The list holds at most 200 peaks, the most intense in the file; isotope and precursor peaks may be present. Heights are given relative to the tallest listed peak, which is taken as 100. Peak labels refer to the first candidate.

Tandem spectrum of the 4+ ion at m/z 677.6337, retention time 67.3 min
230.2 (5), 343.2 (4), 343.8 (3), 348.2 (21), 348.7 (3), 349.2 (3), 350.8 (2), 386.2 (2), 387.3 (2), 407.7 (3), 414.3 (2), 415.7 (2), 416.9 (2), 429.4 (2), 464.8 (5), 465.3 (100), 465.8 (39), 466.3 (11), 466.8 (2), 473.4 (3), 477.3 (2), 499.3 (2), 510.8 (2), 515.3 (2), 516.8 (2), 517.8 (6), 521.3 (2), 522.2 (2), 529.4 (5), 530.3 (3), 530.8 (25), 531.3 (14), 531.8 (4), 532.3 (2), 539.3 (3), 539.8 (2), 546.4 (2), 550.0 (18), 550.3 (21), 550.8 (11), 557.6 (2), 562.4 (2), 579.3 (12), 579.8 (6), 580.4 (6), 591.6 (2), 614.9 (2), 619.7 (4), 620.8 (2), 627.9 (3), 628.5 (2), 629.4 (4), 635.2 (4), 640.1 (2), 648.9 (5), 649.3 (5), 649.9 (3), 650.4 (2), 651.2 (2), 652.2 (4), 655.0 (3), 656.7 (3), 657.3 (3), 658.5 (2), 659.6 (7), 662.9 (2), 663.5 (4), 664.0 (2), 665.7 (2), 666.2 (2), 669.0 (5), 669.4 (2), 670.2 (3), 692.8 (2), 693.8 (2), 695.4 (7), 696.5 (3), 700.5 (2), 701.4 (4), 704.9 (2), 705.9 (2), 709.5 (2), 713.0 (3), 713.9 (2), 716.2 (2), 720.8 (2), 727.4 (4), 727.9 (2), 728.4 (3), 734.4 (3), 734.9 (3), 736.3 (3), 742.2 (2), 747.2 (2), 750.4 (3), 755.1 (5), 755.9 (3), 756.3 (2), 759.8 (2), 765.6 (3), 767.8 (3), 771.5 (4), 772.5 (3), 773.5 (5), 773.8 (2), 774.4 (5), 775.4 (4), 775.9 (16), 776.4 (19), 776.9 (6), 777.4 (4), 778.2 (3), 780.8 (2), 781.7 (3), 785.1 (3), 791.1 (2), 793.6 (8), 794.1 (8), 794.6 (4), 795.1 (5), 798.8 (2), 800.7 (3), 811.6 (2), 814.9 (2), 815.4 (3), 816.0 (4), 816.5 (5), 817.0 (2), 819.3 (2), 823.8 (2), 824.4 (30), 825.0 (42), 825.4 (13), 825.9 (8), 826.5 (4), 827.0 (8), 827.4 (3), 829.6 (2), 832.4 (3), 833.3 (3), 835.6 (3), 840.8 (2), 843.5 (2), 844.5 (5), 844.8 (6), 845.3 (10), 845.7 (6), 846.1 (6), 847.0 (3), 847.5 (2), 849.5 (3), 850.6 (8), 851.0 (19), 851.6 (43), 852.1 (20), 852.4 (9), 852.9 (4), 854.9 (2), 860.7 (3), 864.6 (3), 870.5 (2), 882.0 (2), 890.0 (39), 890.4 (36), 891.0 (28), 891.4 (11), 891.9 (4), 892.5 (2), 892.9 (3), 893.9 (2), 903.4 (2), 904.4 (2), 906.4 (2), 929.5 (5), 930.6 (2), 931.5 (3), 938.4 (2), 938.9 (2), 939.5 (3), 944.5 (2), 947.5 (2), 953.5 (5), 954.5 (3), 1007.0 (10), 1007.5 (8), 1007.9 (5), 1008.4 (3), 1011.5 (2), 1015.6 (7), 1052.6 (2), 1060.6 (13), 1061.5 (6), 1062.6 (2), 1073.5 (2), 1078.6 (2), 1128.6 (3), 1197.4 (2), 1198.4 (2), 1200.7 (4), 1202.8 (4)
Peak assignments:
y3 +YK(tmt)R	695.4
y3++	348.2
y12++	776.4
y13++ +P	824.4
y13+++	550.3
y14++ +M	890.0
y17+++ +K(tmt)QD	794.1
b4	929.5
b4++	465.3
b5 +M	1060.6
b5++	530.8
b6++ +P	579.3
b15++	1007.0
y3 13C	696.5
b4 13C	930.6
b5 13C	1061.5
ID: (tmt)-VK(tmt)QDMPPVGGYGPIDYK(tmt)R, firm, 99%
Mods: a TMT 6/10/11-plex tag on the N-terminus, a TMT 6/10/11-plex tag on K2 and a TMT 6/10/11-plex tag on K17; Formula: C115[13C]12H202N27[15N]3O32S; Error: -2.9 ppm; Bond coverage: 5 of 17

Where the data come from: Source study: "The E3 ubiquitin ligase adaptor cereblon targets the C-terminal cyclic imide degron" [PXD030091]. The study covers Homo sapiens and Bos taurus. The study maps C-terminal cyclic imide post-translational modifications in proteins and tests whether the E3 ligase adaptor cereblon recognises them as degrons. Proteomes of tissues (red blood cells, bovine lens) and human cell lines were profiled by TMT-labelled quantitative proteomics to see how cereblon regulates these modifications globally. Sample conditions: material: eye lens; extract: tryptic peptides, high-pH reversed-phase fraction; fraction: 4. The protease here was trypsin. Instrument: Orbitrap Fusion Lumos, CID. The fragment scans are low resolution (about ±0.5 m/z).